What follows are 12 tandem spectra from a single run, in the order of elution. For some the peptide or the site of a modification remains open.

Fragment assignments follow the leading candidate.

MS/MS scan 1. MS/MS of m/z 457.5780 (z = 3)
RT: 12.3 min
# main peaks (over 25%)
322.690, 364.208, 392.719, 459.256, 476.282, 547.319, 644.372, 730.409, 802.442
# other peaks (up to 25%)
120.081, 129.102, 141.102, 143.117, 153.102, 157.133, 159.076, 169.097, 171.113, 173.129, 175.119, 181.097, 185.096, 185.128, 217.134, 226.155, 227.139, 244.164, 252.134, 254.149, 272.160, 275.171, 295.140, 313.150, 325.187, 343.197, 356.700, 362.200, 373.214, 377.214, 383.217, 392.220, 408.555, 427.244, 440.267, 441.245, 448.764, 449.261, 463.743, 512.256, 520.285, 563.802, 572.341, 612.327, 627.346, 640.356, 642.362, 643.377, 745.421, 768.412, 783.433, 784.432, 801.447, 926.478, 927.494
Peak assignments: 175.12 (y1 +R), 383.22 (y3 +HA), 512.26 (y4 +E), 640.36 (y5 +K), 768.41 (y6 +Q), 926.48 (y8 +SA), 463.74 (y8++), 520.29 (y9++ +I), 563.80 (y10++ +S), 612.33 (y11++ +P), 408.56 (y11+++), 217.13 (a2), 120.08 (F immonium)
Best match: FPSISAQKEHAR, 90%
Probably co-isolated: LASALPSQK/2 at m/z 457.77, with 185.13 (b2), 272.16 (b3), 275.17 (y2), 343.20 (b4), 459.26 (y4), 572.34 (y5), 643.38 (y6), 730.41 (y7), 801.45 (y8)

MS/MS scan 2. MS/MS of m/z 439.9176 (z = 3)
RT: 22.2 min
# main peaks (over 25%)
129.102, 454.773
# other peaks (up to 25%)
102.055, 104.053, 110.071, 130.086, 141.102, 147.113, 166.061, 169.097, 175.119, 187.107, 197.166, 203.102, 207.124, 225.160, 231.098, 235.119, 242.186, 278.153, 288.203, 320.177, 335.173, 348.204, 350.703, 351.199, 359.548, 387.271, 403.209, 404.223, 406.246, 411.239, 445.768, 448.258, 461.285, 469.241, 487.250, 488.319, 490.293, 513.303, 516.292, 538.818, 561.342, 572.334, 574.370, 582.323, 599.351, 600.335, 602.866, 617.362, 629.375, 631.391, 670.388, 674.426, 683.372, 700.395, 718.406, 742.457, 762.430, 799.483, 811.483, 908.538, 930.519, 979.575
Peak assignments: 175.12 (y1 +R), 288.20 (y2 +L), 387.27 (y3 +V), 488.32 (y4 +T), 617.36 (y5 +E), 718.41 (y6 +T), 487.25 (b5), 600.34 (b6 +I), 351.20 (b7++ +T), 599.35 (y5-H2O), 700.40 (y6-H2O), 350.70 (y6-H2O++), 469.24 (b5-H2O), 582.32 (b6-H2O), 683.37 (b7-H2O), 102.06 (E immonium)
Best match: DKSVGITETVLR, 90%
Probably co-isolated: LKPAPHLLLGMK/3 at m/z 439.94, with 147.11 (y1), 242.19 (b2), 278.15 (y2), 335.17 (y3), 448.26 (y4), 561.34 (y5), 674.43 (y6), 811.48 (y7), 908.54 (y8), 979.58 (y9)

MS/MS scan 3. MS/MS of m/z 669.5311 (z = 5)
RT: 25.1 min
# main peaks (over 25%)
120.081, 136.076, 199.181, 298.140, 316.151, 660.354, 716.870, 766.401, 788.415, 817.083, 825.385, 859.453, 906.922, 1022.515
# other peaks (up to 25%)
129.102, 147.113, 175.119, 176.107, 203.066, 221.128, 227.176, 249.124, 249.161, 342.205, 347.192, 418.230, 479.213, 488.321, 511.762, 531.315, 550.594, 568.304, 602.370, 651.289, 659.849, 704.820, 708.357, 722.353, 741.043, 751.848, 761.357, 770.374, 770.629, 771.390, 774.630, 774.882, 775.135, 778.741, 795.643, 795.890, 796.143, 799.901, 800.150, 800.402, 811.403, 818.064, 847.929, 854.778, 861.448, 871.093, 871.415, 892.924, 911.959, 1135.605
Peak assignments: 175.12 (y1 +R), 488.32 (y4 +SLL), 602.37 (y5 +N), 659.85 (y12++), 716.87 (y13++ +N), 766.40 (y14++ +V), 847.93 (y15++ +Y), 911.96 (y16++ +Q), 249.12 (b2 +FT), 704.82 (b11++), 761.36 (b12++ +L), 825.39 (b13++ +Q), 550.59 (b13+++), 906.92 (b14++ +Y), 871.09 (b22+++), 708.36 (y13-NH3++), 221.13 (a2), 120.08 (F immonium), 136.08 (Y immonium)
Best match: FTEEEIHRNHDLQYVNSSRPSAMNSLLR, 90%

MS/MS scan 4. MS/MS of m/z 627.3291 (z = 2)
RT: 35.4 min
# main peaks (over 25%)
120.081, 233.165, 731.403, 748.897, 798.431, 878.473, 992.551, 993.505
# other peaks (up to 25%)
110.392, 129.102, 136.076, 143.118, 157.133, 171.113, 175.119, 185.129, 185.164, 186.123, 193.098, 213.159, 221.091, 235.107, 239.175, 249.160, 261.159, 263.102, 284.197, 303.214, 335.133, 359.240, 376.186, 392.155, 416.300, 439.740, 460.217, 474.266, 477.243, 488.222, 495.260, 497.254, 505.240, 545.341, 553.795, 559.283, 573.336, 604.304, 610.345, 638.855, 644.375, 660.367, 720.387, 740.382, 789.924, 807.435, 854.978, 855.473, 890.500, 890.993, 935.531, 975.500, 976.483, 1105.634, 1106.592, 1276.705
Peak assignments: none
Best match: no peptide assigned

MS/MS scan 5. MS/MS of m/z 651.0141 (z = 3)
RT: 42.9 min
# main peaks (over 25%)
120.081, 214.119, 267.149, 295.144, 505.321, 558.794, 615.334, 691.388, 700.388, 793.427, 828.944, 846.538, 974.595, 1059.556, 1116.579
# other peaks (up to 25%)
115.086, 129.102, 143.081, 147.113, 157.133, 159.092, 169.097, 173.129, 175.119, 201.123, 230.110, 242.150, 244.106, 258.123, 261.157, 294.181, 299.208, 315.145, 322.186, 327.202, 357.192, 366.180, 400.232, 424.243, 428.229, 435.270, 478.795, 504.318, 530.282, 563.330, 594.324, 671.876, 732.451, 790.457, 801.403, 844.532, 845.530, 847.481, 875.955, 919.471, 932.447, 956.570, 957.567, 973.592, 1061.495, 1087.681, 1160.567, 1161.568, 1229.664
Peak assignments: 147.11 (y1 +K), 261.16 (y2 +N), 847.48 (y7), 424.24 (y7++), 1059.56 (y9 +PD), 530.28 (y9++), 1116.58 (y10 +G), 558.79 (y10++), 1229.66 (y11 +L), 615.33 (y11++), 671.88 (y12++ +L), 700.39 (y13++ +G), 793.43 (y14++ +W), 828.94 (y15++ +A), 295.14 (b2 +FF), 366.18 (b3 +A), 129.10 (y1-H2O), 691.39 (y13-H2O++), 267.15 (a2), 244.11 (internal WG), 258.12 (internal AW), 315.15 (internal AWG), 357.19 (internal WGL), 428.23 (internal AWGL), 120.08 (F immonium), 159.09 (W immonium)
Best match: FFAWGLLGPDYRGPLNK, 99%
Probably co-isolated: AAAIQLNLPLFK/2 at m/z 649.90, with 143.08 (b2), 214.12 (b3), 294.18 (y2), 327.20 (b4), 504.32 (y4), 844.53 (y7)

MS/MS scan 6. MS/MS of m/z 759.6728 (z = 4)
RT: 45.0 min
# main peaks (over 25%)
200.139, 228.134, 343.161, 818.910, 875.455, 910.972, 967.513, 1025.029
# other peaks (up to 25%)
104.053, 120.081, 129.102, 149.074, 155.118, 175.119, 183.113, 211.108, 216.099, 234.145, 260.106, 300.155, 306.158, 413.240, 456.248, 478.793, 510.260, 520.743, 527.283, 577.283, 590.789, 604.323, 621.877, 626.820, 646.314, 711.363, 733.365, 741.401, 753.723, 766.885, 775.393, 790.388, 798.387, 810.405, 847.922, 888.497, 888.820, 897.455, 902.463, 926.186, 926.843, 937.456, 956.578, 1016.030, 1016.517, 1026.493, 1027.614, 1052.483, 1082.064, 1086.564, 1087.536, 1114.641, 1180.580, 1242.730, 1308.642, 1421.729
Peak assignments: 234.15 (y2 +SK), 956.58 (y9), 478.79 (y9++), 1027.61 (y10 +A), 1114.64 (y11 +S), 621.88 (y12++ +K), 888.50 (y25+++), 926.19 (y26+++ +L), 260.11 (b2 +MQ), 520.74 (b9++), 577.28 (b10++ +I), 626.82 (b11++ +V), 798.39 (b14++ +LDD), 847.92 (b15++ +V), 897.46 (b16++ +V), 129.10 (y1-H2O), 104.05 (M immonium)
Best match: MQLGHDRMAIVLDDVVKSAPTVQAILSK, 90%
Probably co-isolated: NLDLALSQIQKDFGENAIMR/3 at m/z 759.40, with 175.12 (y1), 228.13 (b2), 306.16 (y2), 343.16 (b3), 456.25 (b4), 527.28 (b5), 604.32 (y5), 733.37 (y6), 790.39 (y7), 937.46 (y8), 1052.48 (y9), 1180.58 (y10), 1308.64 (y11), 1421.73 (y12)

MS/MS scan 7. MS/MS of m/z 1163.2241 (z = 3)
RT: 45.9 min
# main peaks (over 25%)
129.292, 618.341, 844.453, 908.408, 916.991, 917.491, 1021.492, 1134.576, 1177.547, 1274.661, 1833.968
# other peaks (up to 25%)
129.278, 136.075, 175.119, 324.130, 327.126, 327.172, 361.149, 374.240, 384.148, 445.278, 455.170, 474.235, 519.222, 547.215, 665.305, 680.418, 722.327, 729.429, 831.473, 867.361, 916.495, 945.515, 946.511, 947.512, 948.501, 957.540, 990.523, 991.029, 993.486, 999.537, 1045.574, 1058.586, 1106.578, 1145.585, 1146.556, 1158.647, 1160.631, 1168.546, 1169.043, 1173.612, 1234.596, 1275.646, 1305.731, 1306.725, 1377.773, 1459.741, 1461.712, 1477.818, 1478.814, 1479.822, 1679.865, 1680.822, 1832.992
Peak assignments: 374.24 (y3 +NLK), 445.28 (y4 +A), 729.43 (y7 +GNI), 844.45 (y8 +D), 957.54 (y9 +L), 1058.59 (y10 +T), 1173.61 (y11 +D), 1274.66 (y12 +T), 1459.74 (y14 +GQ), 1177.55 (y23++), 324.13 (b3 +AHD), 455.17 (b4 +M), 665.31 (b6 +PL), 722.33 (b7 +G), 908.41 (b8 +W), 1021.49 (b9 +L), 1134.58 (b10 +L), 1168.55 (y23-H2O++), 1169.04 (y23-NH3++), 1106.58 (a10), 384.15 (internal PNDG), 547.22 (internal PNDGY), 680.42 (internal PLGWLL), 136.08 (Y immonium)
Best match: AHDMPLGWLLPNDGYGAGYGQTDTLDGNIANLK, 99%

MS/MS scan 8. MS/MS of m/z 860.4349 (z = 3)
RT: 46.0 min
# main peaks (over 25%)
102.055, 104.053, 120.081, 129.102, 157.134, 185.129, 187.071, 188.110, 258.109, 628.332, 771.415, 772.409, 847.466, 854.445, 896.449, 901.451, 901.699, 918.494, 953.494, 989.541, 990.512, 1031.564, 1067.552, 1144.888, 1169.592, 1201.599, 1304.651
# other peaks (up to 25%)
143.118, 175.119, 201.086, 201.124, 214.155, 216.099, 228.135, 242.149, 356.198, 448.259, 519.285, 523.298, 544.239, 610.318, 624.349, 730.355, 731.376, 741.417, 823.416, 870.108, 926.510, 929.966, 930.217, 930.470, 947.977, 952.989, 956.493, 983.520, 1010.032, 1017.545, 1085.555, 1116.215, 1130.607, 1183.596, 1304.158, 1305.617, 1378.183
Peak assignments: 448.26 (y4), 847.47 (y8), 918.49 (y9 +A), 989.54 (y10 +A), 926.51 (b8), 983.52 (b9 +G), 730.36 (b13++), 129.10 (y1-H2O), 102.06 (E immonium), 104.05 (M immonium)
Best match: KLNLAAEWGMTDEMAATNLAGMIK, 90%

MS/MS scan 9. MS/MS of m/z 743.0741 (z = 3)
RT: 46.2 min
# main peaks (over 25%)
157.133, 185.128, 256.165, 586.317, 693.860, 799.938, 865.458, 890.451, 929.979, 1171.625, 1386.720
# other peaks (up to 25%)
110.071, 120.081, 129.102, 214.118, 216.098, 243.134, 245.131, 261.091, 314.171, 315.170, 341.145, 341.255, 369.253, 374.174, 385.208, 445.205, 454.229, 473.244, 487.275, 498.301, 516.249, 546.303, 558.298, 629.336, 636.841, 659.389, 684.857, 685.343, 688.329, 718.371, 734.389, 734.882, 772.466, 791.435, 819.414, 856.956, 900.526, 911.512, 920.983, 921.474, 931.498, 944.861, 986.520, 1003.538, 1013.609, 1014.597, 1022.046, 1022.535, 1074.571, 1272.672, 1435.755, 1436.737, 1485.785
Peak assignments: 819.41 (y7), 890.45 (y8 +A), 1003.54 (y9 +I), 1074.57 (y10 +A), 1171.63 (y11 +P), 586.32 (y11++), 1272.67 (y12 +T), 636.84 (y12++), 1386.72 (y13 +N), 693.86 (y13++), 1485.79 (y14 +V), 799.94 (y15++ +L), 865.46 (y16++ +M), 929.98 (y17++ +E), 986.52 (y18++ +I), 1022.05 (y19++ +A), 185.13 (b2 +AL), 256.17 (b3 +A), 369.25 (b4 +I), 629.34 (b6 +EM), 129.10 (y1-H2O), 315.17 (y3-H2O), 684.86 (y13-H2O++), 685.34 (y13-NH3++), 734.39 (y14-H2O++), 734.88 (y14-NH3++), 920.98 (y17-H2O++), 921.47 (y17-NH3++), 157.13 (a2), 341.26 (a4), 214.12 (internal VN), 216.10 (internal NT), 243.13 (internal IE), 245.13 (internal ML), 261.09 (internal EM), 314.17 (internal AIE), 374.17 (internal IEM), 473.24 (internal EMLV)
Best match: ALAIEMLVNTPAIANCIREGK, 99%

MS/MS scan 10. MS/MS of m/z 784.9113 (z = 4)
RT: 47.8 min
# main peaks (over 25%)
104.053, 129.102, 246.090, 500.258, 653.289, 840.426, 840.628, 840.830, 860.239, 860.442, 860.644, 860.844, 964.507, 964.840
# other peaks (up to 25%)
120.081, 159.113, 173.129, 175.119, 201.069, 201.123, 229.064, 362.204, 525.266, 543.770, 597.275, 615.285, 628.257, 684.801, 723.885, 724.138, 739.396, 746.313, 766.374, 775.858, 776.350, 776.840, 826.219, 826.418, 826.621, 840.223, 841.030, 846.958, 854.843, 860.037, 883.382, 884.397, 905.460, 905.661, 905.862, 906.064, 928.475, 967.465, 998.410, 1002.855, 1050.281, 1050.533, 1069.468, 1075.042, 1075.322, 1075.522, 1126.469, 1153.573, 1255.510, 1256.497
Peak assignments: 362.20 (y4), 525.27 (y5 +Y), 739.40 (y7 +TI), 1153.57 (y11), 846.96 (y16++), 964.51 (y27+++), 246.09 (b2 +MN), 884.40 (b8), 928.48 (b17++), 129.10 (y1-H2O), 229.06 (b2-NH3), 104.05 (M immonium), 120.08 (F immonium), 964.84 (y27+++ isotope)
Best match: MNPNDGRVVSNFIVQALKGEDITIYGTGK, 90%

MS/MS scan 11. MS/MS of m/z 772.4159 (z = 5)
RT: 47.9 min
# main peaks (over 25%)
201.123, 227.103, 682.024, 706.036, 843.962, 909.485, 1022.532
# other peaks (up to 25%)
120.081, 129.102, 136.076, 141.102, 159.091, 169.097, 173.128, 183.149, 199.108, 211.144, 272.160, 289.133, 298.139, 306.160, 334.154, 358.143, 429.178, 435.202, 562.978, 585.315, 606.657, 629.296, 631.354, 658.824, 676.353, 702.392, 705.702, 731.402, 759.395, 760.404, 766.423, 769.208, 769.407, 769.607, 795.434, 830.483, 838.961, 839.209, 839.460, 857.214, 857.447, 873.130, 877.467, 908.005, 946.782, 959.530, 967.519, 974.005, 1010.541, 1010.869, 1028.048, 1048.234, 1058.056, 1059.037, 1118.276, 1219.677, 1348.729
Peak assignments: 877.47 (y16++), 585.32 (y16+++), 1028.05 (y19++ +GLM), 873.13 (y24+++), 967.52 (y27+++ +GLL), 1048.23 (y29+++ +LE), 1118.28 (y31+++ +PI), 334.15 (b2 +WF), 435.20 (b3 +T), 702.39 (b19+++), 1010.54 (b28+++), 129.10 (y1-H2O), 306.16 (a2), 120.08 (F immonium), 159.09 (W immonium), 1010.87 (b28+++ isotope)
Best match: WFTAPILEGLLPHAEKGLMPAAAEESLREHGIVFK, 90%

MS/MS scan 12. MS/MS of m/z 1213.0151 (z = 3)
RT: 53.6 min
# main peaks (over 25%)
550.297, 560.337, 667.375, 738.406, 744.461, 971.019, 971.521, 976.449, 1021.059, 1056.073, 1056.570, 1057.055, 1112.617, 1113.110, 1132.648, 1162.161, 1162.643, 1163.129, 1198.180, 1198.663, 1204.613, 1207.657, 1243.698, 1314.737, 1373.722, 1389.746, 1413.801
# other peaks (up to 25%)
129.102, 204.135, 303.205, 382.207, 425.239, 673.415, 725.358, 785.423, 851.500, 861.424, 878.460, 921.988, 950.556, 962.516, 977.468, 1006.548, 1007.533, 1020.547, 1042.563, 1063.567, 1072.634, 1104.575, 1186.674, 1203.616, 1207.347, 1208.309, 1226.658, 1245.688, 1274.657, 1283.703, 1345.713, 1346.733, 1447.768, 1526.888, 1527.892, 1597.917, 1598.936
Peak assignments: 204.14 (y2 +GK), 303.21 (y3 +V), 560.34 (y6 +GTV), 673.42 (y7 +L), 744.46 (y8 +A), 1072.63 (y11 +TQV), 1186.67 (y12 +N), 1243.70 (y13 +G), 1314.74 (y14 +A), 1413.80 (y15 +V), 1526.89 (y16 +L), 1597.92 (y17 +A), 1132.65 (y24++), 861.42 (b6), 976.45 (b7 +D), 1203.62 (b9 +KV), 1274.66 (b10 +A), 1373.72 (b11 +V), 785.42 (b13++ +PV), 971.02 (b17++), 1020.55 (b18++ +V), 1056.07 (b19++ +A), 1112.62 (b20++ +L), 129.10 (y1-H2O), 1226.66 (y13-NH3), 1207.35 (precursor-NH3+++), 382.21 (internal PVGQ), 971.52 (b17++ isotope), 1056.57 (b19++ isotope), 1204.61 (b9 isotope), 1527.89 (y16 isotope)
Best match: EIFREWDKVAVPVGQSVVALVAGNTQVALGTVVGK, 99%

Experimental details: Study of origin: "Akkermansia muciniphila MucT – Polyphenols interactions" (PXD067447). The sample originates from Akkermansia muciniphila ATCC BAA-835. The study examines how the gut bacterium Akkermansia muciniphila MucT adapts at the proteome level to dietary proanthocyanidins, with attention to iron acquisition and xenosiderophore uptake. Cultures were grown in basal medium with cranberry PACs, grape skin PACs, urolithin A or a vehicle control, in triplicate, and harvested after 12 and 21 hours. The sample: strain: MucT (ATCC BAA-835); material: cells; medium: basal medium; treatment: vehicle control; time: 12 h. The peptides result from digestion with trypsin. Fragmentation was carried out by HCD, with Orbitrap Exploris 480 as the instrument.